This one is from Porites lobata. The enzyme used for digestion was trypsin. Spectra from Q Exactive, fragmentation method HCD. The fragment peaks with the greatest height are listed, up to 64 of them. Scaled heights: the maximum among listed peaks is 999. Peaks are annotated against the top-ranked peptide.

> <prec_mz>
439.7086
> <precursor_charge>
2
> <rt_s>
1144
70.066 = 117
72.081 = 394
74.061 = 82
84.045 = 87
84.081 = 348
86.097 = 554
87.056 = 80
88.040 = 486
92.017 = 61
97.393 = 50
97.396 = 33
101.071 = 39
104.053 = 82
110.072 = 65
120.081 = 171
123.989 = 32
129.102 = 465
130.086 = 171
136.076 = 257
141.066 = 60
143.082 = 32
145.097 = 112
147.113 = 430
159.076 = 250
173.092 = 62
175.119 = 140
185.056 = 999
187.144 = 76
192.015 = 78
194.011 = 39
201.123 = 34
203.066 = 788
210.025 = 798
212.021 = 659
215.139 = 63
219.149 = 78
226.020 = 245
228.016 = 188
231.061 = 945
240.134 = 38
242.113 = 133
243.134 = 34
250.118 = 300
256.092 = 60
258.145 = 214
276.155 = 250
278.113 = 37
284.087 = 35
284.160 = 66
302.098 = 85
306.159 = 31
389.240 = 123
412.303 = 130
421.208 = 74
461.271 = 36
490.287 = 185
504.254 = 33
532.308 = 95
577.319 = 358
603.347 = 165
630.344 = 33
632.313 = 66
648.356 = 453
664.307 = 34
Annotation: 231.061 (b2) | 203.066 (a2) | 86.097 (immonium L/I) | 88.040 (a1) | 129.102 (y1-H2O) | 648.356 (y6) | 147.113 (y1) | 577.319 (y5) | 84.081 (immonium K-NH3) | 159.076 (int(AS)) | 276.155 (y2) | 258.145 (y2-H2O) | 490.287 (y4) | 130.086 (y1-NH3) | 389.240 (y3) | 84.045 (immonium E-H2O) | 302.098 (b3) | 74.061 (immonium T) | 187.144 (int(TI-CO)) | 215.139 (int(TI)) | 141.066 (int(AS-H2O)) | 284.087 (b3-H2O) | 243.134 (int(IE)) | 630.344 (y6-H2O)
Peptide call: DDASTIEK (prob. 99%)
Modifications: none
Formula: C35H59N9O17
Mass error: -0.3 ppm
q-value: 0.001